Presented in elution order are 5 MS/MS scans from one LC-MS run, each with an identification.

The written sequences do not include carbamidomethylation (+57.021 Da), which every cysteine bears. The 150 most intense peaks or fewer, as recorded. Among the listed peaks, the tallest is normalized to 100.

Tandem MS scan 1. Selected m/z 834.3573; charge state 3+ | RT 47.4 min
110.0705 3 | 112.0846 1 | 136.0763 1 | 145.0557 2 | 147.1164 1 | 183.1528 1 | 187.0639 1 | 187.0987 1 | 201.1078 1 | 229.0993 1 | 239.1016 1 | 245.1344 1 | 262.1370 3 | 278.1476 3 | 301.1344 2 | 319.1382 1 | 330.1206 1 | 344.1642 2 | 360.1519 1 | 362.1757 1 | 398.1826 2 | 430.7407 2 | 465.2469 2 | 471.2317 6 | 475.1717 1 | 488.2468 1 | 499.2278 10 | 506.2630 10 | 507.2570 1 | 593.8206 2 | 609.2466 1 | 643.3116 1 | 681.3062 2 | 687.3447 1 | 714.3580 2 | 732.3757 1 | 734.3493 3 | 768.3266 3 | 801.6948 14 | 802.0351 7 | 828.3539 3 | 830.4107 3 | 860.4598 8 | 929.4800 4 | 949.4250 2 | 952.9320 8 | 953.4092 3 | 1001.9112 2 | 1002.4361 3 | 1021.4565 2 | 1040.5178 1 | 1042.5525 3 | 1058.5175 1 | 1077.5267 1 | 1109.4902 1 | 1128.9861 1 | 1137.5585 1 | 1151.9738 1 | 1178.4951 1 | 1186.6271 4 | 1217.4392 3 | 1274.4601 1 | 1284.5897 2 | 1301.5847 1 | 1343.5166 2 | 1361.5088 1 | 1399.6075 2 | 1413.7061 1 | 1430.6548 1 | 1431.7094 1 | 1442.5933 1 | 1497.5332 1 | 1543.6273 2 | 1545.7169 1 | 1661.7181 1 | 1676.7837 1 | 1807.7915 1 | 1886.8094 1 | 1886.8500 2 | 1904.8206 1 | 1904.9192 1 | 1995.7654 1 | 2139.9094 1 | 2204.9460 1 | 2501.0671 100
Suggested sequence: TPYHPMMDEDGSLS(ph)PTRPFDK, 0.99
Share of listed intensity explained: 47%
Cleavages seen: 11 of 20
Measured neutral mass: 2500.050 Da
Marked peaks: y_2 at 262.1370, y_4 at 506.2630, y_7 at 860.4598, y_7++ at 430.7407, y_11 at 1284.5897, y_12 at 1399.6075, y_16++ at 953.4092, y_17++ at 1001.9112, y_18 at 2139.9094, y_19++ at 1151.9738, b_3 at 362.1757, b_4 at 499.2278, b_10 at 1217.4392, b_11 at 1274.4601, b_12 at 1361.5088, b_17 at 1995.7654, y_4-H2O at 488.2468, y_8-H3PO4 at 929.4800, y_8-H3PO4++ at 465.2469, y_9-H3PO4 at 1042.5525, y_11-H3PO4 at 1186.6271, y_11-H3PO4++ at 593.8206, y_13-H3PO4 at 1430.6548, y_14-H3PO4 at 1545.7169, y_15-H3PO4 at 1676.7837, y_16-H3PO4 at 1807.7915, y_17-H3PO4 at 1904.8206, y_17-H3PO4++ at 952.9320, y_18-H3PO4++ at 1021.4565, y_19-H3PO4 at 2204.9460, b_3-H2O at 344.1642, b_12-H2O at 1343.5166, b_14-H3PO4 at 1543.6273, b_17-H3PO4++ at 949.4250, b_20-H3PO4++ at 1128.9861, a_4 at 471.2317, p-H3PO4+++ at 801.6948, p-H2O+++ at 828.3539, int PM at 229.0993, int PFD at 360.1519, int PYH at 398.1826, int PTRPFD at 714.3580, H immonium at 110.0705, Y immonium at 136.0763, p-H3PO4+++ isotope at 802.0351

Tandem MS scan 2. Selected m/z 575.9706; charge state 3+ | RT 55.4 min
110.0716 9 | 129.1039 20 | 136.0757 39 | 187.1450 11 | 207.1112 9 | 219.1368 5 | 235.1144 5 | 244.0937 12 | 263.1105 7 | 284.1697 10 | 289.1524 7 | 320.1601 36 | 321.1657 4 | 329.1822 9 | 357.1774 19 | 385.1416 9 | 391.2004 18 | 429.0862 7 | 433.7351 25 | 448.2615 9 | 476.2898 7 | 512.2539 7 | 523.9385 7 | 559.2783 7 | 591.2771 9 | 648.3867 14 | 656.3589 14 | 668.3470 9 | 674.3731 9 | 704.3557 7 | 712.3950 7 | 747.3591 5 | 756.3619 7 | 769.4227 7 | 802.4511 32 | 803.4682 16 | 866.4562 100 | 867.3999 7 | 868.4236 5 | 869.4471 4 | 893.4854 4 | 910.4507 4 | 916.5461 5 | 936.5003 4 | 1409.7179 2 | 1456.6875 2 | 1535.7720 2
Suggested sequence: GVYAIGDAIPGPM(ox)LAHK, 0.90
Share of listed intensity explained: 60%
Cleavages seen: 7 of 16
Measured neutral mass: 1724.890 Da
Marked peaks: y_2 at 284.1697, y_6 at 712.3950, y_8 at 866.4562, y_8++ at 433.7351, y_13++ at 668.3470, y_15+++ at 523.9385, b_3 at 320.1601, b_4 at 391.2004, b_8 at 747.3591, y_6-CH4SO at 648.3867, a_2 at 129.1039, int GDA at 244.0937, int AIGD at 357.1774, int PGPM(ox)L at 512.2539, H immonium at 110.0716, Y immonium at 136.0757, b_3 isotope at 321.1657

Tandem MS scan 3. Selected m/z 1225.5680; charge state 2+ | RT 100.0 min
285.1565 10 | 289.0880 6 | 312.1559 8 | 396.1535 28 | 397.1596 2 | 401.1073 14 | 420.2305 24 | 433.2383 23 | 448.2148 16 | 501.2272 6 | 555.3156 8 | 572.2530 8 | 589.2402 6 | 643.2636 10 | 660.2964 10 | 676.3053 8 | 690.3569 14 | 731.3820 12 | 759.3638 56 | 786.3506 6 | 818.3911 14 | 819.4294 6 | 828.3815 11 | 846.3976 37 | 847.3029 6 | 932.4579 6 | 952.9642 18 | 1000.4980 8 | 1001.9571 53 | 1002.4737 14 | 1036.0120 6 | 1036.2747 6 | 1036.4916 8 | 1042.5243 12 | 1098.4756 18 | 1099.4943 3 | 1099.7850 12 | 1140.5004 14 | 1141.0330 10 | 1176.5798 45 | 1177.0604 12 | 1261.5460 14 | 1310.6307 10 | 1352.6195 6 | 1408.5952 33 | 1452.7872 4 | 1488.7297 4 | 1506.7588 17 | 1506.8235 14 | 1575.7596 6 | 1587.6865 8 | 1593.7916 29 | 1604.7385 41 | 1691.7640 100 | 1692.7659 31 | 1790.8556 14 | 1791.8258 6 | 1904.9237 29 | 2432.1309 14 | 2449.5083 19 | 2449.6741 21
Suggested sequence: AVNYPDVSPVFYS(ph)LQQENATK, 0.95
Share of listed intensity explained: 68%
Cleavages seen: 11 of 20
Measured neutral mass: 2449.121 Da
Marked peaks: y_4 at 433.2383, y_7 at 818.3911, y_9 at 1098.4756, y_10 at 1261.5460, y_11 at 1408.5952, y_13 at 1604.7385, y_14 at 1691.7640, y_15 at 1790.8556, y_17++ at 1001.9571, y_19++ at 1140.5004, b_3 at 285.1565, b_4 at 448.2148, b_6 at 660.2964, b_7 at 759.3638, b_8 at 846.3976, b_10 at 1042.5243, y_9-H3PO4 at 1000.4980, y_11-H3PO4 at 1310.6307, y_13-H3PO4 at 1506.7588, y_13-NH3 at 1587.6865, y_14-H3PO4 at 1593.7916, y_17-H3PO4 at 1904.9237, y_17-H3PO4++ at 952.9642, b_6-NH3 at 643.2636, b_8-H2O at 828.3815, p-H3PO4++ at 1176.5798, int PDV at 312.1559, y_14 isotope at 1692.7659

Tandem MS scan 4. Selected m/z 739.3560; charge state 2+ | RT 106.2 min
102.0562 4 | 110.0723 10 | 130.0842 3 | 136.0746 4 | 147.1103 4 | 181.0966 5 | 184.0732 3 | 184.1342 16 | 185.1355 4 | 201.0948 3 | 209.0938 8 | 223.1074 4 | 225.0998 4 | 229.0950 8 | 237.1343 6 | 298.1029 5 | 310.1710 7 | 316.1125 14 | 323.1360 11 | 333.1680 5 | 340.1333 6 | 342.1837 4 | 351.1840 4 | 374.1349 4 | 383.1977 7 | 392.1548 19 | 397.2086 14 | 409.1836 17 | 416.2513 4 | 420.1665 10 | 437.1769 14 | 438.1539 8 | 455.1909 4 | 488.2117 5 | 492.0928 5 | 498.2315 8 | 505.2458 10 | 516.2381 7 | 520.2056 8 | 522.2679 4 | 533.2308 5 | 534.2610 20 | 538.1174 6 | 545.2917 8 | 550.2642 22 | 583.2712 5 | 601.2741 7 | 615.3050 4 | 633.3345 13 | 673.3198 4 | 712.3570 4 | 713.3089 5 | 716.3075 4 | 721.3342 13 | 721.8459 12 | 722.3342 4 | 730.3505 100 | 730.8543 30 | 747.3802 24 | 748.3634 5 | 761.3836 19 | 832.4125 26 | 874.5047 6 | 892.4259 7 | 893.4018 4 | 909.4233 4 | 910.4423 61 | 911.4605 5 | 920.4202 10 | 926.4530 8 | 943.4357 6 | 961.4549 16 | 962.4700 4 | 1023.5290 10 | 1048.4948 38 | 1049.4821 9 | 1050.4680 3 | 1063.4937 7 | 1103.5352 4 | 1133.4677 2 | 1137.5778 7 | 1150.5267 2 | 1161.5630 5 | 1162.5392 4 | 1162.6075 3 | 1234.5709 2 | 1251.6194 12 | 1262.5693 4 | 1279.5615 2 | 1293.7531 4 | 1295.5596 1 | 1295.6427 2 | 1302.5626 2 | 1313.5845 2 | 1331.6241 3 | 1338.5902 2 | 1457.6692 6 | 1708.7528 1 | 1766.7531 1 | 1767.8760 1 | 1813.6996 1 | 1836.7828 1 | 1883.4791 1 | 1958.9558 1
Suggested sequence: EPNNLYNVHSYK, 0.99
Share of listed intensity explained: 49%
Cleavages seen: 10 of 11
Measured neutral mass: 1476.697 Da
Marked peaks: y_1 at 147.1103, y_2 at 310.1710, y_3 at 397.2086, y_4 at 534.2610, y_5 at 633.3345, y_6 at 747.3802, y_7 at 910.4423, y_8 at 1023.5290, y_9 at 1137.5778, y_10 at 1251.6194, b_4 at 455.1909, b_11 at 1331.6241, y_1-NH3 at 130.0842, y_7-H2O at 892.4259, y_7-NH3 at 893.4018, y_10-NH3 at 1234.5709, b_2-H2O at 209.0938, b_3-H2O at 323.1360, b_4-H2O at 437.1769, b_4-NH3 at 438.1539, b_5-H2O at 550.2642, b_8-H2O at 926.4530, b_9-H2O at 1063.4937, b_10-H2O at 1150.5267, b_11-H2O at 1313.5845, a_1 at 102.0562, p-H2O++ at 730.3505, int HS at 225.0998, int NN at 229.0950, int VH at 237.1343, H immonium at 110.0723, Y immonium at 136.0746, p-H2O++ isotope at 730.8543

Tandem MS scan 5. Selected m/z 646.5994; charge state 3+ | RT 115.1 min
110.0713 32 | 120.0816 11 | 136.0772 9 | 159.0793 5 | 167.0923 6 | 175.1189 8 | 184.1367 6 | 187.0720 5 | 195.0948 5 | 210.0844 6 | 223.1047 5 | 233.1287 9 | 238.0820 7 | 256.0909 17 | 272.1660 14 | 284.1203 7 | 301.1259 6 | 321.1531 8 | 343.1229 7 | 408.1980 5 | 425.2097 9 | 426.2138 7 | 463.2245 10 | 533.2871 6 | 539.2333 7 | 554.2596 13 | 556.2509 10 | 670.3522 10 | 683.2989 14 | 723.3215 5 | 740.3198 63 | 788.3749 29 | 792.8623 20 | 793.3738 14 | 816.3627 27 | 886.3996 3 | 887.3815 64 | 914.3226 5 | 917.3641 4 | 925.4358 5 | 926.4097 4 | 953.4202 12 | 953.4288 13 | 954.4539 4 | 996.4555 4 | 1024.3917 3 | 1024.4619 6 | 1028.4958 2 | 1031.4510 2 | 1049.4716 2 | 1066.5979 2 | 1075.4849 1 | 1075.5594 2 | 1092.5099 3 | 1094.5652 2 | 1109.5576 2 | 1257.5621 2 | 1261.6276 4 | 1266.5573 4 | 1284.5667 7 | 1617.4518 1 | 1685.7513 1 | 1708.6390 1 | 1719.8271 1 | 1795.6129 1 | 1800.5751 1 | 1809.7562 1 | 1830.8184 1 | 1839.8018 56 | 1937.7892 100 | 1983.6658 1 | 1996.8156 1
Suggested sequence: S(ph)GESGRPYHFGEESYR, 0.99
Share of listed intensity explained: 60%
Cleavages seen: 9 of 15
Measured neutral mass: 1936.776 Da
Marked peaks: y_1 at 175.1189, y_3 at 425.2097, y_4 at 554.2596, y_5 at 683.2989, y_6 at 740.3198, y_7 at 887.3815, y_8 at 1024.4619, y_10 at 1284.5667, y_13++ at 792.8623, b_8 at 914.3226, y_2-NH3 at 321.1531, y_10-H2O at 1266.5573, b_3-H3PO4 at 256.0909, b_4-H3PO4 at 343.1229, b_6-H3PO4 at 556.2509, b_8-H3PO4 at 816.3627, b_9-H3PO4 at 953.4202, p at 1937.7892, int GE at 187.0720, H immonium at 110.0713, F immonium at 120.0816, Y immonium at 136.0772

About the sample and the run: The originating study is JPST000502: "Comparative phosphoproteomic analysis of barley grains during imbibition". Experimental condition: organism: Hordeum vulgare; strain: Golden Promise; material: embryo; extract: phosphopeptide enrichment (HAMMOC, titania). Proteolysis was carried out with trypsin. The data come from TripleTOF 5600.